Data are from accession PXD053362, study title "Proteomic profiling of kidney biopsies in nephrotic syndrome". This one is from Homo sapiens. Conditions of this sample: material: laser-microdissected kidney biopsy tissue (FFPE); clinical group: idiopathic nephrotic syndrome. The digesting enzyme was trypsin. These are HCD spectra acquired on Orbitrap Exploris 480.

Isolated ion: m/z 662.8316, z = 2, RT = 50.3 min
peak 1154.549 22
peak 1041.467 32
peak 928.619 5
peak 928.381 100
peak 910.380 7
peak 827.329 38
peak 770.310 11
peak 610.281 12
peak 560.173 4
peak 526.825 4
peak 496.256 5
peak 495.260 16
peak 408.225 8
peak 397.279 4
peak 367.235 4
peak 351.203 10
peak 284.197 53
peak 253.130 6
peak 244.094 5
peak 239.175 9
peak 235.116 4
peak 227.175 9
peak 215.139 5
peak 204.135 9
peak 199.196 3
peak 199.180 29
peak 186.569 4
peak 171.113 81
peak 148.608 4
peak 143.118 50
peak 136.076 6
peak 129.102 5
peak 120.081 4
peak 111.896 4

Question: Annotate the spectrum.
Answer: 204.135 is y2+, 351.203 is y3+, 408.225 is y4+, 495.260 is y5+, 610.281 is y6+, 770.310 is y7+, 827.329 is y8+, 928.381 is y9+, 1041.467 is y10+, 1154.549 is y11+, 171.113 is b2+, 284.197 is b3+, 397.279 is b4+, 129.102 is y1-H2O+, 910.380 is y9-H2O+, 143.118 is a2+, 199.180 is int(LI-CO), 215.139 is int(IT), 227.175 is int(LI), 120.081 is F immonium

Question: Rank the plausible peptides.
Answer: AVLITGC[+57.0215]DSGFGK - very strong, 99%

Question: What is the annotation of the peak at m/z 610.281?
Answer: Peak m/z 610.281 -> y6+: the last 6 residues (DSGFGK), charge 1+.

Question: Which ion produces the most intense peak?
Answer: The peak at m/z 928.381 is the ion y9+, which here means the last 9 residues (TGCDSGFGK), charge 1+.

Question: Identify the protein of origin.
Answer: 11-beta-hydroxysteroid dehydrogenase type 2 (HSD11B2, P80365), residues 84 to 96.

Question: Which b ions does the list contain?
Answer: b2, b3 and b4.